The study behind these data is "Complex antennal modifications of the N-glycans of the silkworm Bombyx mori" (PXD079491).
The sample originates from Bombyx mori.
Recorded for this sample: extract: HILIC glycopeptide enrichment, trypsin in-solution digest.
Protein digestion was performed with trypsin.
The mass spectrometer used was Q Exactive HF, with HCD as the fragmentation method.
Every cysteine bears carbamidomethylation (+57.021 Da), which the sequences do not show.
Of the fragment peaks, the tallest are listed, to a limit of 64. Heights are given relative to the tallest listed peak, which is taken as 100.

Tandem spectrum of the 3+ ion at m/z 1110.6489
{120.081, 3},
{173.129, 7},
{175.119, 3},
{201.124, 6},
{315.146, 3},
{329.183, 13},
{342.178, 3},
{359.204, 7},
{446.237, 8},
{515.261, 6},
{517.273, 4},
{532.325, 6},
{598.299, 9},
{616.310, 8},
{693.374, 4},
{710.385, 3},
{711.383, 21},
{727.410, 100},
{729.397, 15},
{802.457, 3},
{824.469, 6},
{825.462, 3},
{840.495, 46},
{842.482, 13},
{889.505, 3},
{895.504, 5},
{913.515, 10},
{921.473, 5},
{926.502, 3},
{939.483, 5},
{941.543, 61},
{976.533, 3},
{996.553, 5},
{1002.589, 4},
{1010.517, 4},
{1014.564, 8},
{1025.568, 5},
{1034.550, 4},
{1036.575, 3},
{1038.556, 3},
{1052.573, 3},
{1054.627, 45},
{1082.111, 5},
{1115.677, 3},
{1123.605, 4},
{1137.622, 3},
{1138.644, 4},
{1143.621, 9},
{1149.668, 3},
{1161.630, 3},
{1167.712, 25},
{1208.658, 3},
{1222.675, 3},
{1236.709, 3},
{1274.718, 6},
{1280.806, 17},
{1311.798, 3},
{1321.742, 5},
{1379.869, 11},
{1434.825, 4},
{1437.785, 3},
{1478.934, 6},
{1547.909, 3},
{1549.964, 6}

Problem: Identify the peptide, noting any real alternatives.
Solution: SLQWTIIATFLYTEIAVVLLLTLPIASPSR 99%

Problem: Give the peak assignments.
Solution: [(120.08, "F immonium"), (173.13, "a2"), (175.12, "y1"), (201.12, "b2"), (315.15, "int. QW"), (329.18, "b3"), (342.18, "y3-17"), (359.20, "y3"), (446.24, "y4"), (515.26, "b4"), (517.27, "y5"), (598.30, "b5-18"), (616.31, "b5"), (710.39, "y7-17"), (711.38, "b6-18"), (727.41, "y7"), (729.40, "b6"), (824.47, "b7-18"), (840.50, "y8"), (842.48, "b7"), (895.50, "b8-18"), (913.52, "b8"), (941.54, "y9"), (996.55, "b9-18"), (1014.56, "b9"), (1054.63, "y10"), (1143.62, "b10-18"), (1161.63, "b10"), (1167.71, "y11"), (1274.72, "b11"), (1280.81, "y12"), (1379.87, "y13"), (1437.79, "b12"), (1478.93, "y14"), (1549.96, "y15")]

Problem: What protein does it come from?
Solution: Endoplasmic reticulum transmembrane protein (101735495, A0A8R2ANS9), residues 2 to 31.

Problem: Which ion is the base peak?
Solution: Identity of m/z 727.410: y7 - the last 7 residues (PIASPSR), charge 1+.

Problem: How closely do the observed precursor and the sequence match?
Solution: We calculate m/z 1110.6423, so the error is +6.0 ppm.